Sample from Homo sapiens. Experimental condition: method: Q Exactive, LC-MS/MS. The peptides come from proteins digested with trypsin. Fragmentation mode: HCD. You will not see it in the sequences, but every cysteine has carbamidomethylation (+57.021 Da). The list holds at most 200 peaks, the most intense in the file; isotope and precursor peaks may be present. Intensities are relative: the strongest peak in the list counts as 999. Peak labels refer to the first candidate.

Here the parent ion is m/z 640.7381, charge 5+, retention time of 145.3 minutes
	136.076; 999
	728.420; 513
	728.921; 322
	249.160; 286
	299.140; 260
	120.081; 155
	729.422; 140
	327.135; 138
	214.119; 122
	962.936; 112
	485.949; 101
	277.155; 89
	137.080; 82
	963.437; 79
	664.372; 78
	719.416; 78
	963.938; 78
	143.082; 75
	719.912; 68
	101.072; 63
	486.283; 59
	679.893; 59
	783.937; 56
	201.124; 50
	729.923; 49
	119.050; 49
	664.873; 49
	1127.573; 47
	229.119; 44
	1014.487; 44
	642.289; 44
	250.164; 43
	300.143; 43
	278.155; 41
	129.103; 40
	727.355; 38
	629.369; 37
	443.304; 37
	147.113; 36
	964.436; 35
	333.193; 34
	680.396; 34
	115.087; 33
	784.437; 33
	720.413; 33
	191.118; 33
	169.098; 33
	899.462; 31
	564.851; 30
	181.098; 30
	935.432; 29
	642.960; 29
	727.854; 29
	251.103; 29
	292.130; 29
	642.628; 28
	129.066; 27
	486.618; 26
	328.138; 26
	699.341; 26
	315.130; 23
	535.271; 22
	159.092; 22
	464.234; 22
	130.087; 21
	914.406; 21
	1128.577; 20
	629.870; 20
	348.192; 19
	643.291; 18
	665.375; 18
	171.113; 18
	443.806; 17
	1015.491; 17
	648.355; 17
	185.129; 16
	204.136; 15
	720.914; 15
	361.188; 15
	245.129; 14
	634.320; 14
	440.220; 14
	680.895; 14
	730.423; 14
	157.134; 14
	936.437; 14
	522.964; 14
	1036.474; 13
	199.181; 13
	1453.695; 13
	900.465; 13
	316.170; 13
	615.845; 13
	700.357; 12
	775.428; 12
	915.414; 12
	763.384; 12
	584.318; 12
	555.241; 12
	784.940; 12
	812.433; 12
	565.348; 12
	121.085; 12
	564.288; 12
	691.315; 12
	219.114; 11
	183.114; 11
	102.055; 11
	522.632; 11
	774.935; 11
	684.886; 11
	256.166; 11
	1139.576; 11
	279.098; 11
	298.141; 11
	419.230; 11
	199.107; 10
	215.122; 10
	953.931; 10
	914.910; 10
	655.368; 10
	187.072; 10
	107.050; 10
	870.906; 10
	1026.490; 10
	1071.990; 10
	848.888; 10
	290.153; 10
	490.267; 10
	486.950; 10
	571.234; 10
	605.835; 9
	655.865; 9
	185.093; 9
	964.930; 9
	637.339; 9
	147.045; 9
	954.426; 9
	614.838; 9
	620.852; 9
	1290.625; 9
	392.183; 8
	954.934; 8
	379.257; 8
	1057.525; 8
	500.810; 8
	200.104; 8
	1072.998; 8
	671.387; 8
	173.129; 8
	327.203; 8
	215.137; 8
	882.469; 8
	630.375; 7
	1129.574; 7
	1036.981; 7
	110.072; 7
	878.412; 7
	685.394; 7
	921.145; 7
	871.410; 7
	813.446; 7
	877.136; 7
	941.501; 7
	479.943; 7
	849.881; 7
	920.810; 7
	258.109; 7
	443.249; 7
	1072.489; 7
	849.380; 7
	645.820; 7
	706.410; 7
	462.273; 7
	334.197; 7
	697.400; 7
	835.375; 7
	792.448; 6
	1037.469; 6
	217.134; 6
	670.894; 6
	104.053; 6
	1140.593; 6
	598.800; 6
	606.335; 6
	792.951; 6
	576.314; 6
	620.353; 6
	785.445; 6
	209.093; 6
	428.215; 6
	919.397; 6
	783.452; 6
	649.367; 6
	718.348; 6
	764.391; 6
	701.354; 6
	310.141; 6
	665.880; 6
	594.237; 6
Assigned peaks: 147.113: y1 | 443.304: y7^2+ | 564.851: y9^2+ | 629.369: y10^2+ | 679.893: y11^2+ | 728.420: y12^2+ | 485.949: y12^3+ | 792.448: y13^2+ | 882.469: y23^3+ | 920.810: y24^3+ | 327.135: b2 | 440.220: b3 | 555.241: b4 | 1026.490: b8 | 1139.576: b9 | 598.800: b10^2+ | 634.320: b11^2+ | 1453.695: b13 | 727.355: b13^2+ | 129.103: y1-H2O | 130.087: y1-NH3 | 620.852: y10-NH3^2+ | 670.894: y11-H2O^2+ | 719.416: y12-H2O^2+ | 783.937: y13-NH3^2+ | 718.348: b13-H2O^2+ | 299.140: a2 | 115.087: int AA-CO | 129.066: int GA | 143.082: int AA | 171.113: int IG | 173.129: int SL-CO | 181.098: int PT-H2O | 183.114: int SL-H2O | 187.072: int AD | 199.107: int PT | 200.104: int GAA | 201.124: int SL | 229.119: int LD | 249.160: int YL-CO | 251.103: int DY-CO | 258.109: int EQ | 277.155: int YL | 279.098: int DY | 292.130: int YQ | 315.130: int GAAD | 392.183: int YLD | 571.234: int PTEQD | 101.072: imm. Q | 102.055: imm. E | 136.076: imm. Y | 137.080: imm. Y isotope | 250.164: int YL-CO isotope | 300.143: a2 isotope | 328.138: b2 isotope | 443.806: y7^2+ isotope | 486.283: y12^3+ isotope | 486.618: y12^3+ 2nd isotope | 486.950: y12^3+ 3rd isotope | 565.348: y9^2+ isotope | 629.870: y10^2+ isotope | 630.375: y10^2+ 2nd isotope | 680.396: y11^2+ isotope | 680.895: y11^2+ 2nd isotope | 719.912: y12-H2O^2+ isotope | 720.413: y12-H2O^2+ 2nd isotope | 720.914: y12-H2O^2+ 3rd isotope | 727.854: b13^2+ isotope | 728.921: y12^2+ isotope | 729.422: y12^2+ 2nd isotope | 729.923: y12^2+ 3rd isotope | 784.437: y13-NH3^2+ isotope | 784.940: y13-NH3^2+ 2nd isotope | 785.445: y13-NH3^2+ 3rd isotope | 792.951: y13^2+ isotope | 921.145: y24^3+ isotope
Top candidate: YYLDSLDRIGAADYQPTEQDILRTRVK 0.90
PTMs: none | Monoisotopic mass: 3198.6309 Da | Mass error: +7.2 ppm | Bond coverage: 15 of 26 | Taxon: Homo sapiens | Measured neutral mass: 3198.654 Da | Stretches of unproven order: S5-R8, A12-D13, Q19-D20, I21-V26